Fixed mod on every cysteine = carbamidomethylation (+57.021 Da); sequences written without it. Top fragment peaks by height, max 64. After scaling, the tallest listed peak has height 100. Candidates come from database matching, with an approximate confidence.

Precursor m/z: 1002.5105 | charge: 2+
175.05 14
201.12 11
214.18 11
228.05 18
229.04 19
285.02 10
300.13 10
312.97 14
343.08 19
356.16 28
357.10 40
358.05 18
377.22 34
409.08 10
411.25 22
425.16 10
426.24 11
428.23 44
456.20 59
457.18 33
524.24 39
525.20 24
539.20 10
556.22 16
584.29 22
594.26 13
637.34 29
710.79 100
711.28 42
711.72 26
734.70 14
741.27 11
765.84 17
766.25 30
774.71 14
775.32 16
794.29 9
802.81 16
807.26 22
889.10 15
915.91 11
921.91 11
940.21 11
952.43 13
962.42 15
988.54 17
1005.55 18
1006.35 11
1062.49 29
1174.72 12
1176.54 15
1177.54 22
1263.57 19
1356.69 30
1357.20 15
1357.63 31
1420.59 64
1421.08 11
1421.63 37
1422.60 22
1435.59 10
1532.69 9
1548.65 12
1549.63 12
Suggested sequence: GIEGVQAYAVEAESPSQLR
Certainty: more likely than not
Neutral mass: 2003.006 Da
Ions assigned: 175.05 -> y1, 300.13 -> b3, 357.10 -> b4, 428.23 -> a5, 456.20 -> b5, 556.22 -> a6, 584.29 -> b6, 637.34 -> b7-H2O, 710.79 -> y13^2, 988.54 -> b10, 1420.59 -> y13, 1548.65 -> y14, 1549.63 -> y14+i

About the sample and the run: The peptides result from digestion with trypsin. Spectra were acquired on Orbitrap Fusion. Fragment tolerance: 0.5 m/z.